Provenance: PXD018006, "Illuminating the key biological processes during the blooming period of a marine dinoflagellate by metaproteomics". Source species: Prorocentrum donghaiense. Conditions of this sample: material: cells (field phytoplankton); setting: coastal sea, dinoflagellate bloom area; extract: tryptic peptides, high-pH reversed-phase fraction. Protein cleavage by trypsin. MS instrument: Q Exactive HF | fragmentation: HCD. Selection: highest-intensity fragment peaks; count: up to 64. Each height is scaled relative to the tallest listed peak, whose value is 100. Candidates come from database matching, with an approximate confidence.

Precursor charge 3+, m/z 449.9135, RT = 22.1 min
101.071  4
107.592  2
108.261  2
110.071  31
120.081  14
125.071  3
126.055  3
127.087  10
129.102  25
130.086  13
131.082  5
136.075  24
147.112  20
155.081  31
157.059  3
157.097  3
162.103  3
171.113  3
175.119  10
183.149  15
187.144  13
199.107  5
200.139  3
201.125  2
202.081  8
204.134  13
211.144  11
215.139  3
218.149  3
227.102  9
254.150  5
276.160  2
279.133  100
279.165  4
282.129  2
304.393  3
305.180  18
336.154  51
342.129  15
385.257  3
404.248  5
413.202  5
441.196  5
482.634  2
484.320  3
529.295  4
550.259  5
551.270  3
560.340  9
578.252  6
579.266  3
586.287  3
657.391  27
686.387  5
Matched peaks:
m/z 147.112: y1 +K
m/z 204.134: y2 +G
m/z 305.180: y3 +T
m/z 404.248: y4 +V
m/z 560.340: y6 +GV
m/z 657.391: y7 +P
m/z 211.144: b2 +LP
m/z 129.102: y1-H2O
m/z 130.086: y1-NH3
m/z 183.149: a2
m/z 254.150: int(PGV)
m/z 342.129: int(PED)
m/z 441.196: int(PEDV)
m/z 578.252: int(PEDVH)
m/z 110.071: immonium H
Proposed peptide: LPEDVHPGVVTGK, 0.99
PTMs: none | Molecular formula: C60H98N16O19 | Calculated monoisotopic mass: 1346.7194 Da | Bonds covered: 7 of 12 | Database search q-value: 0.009 | Observed mass: 1346.719 Da | Order taken from the database: L1-P2, E3-H6, G8-V9